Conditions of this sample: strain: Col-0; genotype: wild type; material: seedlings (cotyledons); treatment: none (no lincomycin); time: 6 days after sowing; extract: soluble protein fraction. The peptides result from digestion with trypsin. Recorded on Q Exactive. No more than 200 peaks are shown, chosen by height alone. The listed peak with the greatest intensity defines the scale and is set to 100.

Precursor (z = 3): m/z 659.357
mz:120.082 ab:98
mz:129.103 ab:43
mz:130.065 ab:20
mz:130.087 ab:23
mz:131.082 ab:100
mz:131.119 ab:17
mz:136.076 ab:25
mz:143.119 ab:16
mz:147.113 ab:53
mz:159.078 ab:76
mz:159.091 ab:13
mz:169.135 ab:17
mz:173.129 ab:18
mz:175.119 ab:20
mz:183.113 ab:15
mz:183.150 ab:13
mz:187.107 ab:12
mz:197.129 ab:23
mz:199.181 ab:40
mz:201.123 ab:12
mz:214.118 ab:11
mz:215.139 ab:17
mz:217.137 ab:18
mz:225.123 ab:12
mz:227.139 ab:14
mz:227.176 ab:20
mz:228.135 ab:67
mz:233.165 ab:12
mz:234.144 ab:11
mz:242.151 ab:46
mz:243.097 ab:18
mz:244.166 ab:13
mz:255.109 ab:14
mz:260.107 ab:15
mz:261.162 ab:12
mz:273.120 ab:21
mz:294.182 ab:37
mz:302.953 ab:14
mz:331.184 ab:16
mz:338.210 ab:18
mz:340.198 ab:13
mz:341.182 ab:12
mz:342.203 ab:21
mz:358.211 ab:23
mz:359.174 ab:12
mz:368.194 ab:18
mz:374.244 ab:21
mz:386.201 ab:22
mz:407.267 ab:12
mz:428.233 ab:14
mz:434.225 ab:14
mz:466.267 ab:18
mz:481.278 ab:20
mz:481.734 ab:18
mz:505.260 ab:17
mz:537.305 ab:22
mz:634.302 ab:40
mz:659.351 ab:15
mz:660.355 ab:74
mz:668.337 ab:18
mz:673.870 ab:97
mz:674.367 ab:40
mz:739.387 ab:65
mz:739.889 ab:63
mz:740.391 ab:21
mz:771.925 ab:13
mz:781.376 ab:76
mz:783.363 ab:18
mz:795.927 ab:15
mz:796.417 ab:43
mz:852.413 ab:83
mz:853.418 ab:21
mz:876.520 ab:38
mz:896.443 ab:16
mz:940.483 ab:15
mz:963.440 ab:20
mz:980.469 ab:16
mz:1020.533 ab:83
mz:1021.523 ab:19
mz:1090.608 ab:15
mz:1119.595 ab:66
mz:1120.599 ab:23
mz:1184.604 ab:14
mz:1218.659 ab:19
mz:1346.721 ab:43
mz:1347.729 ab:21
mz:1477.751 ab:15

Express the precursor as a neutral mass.
Neutral mass = 3 × (m/z − 1.00728) = 1975.049 Da.

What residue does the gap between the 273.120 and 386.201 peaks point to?
The gap is 113.081, which matches leucine or isoleucine (L/I), residue mass 113.084.

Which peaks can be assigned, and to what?
147.11 → y1
294.18 → y2
407.27 → y3
1020.53 → y8
1119.60 → y9
1218.66 → y10
1346.72 → y12
673.87 → y12^2+
1477.75 → y13
739.39 → y13^2+
795.93 → y14^2+
159.08 → b2
273.12 → b4
386.20 → b5
129.10 → y1-18
130.09 → y1-17
505.26 → y4-17
255.11 → b4-18
368.19 → b5-18
481.28 → b6-18
1184.60 → b13-17
131.08 → a2
358.21 → a5
659.35 → precursor^3+
199.18 → int LL-28
214.12 → int VN
227.18 → int LL
228.14 → int GGL
233.17 → int LF-28
260.11 → int MGA
261.16 → int LF
359.17 → int MGAV
120.08 → imm F
674.37 → y12^2+ iso1
739.89 → y13^2+ iso1
740.39 → y13^2+ iso2
1120.60 → y9 iso1
1347.73 → y12 iso1

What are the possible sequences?
SAGGLLMGAVVNMRPDLFK
Reliability: almost certain
Could also be: none in contention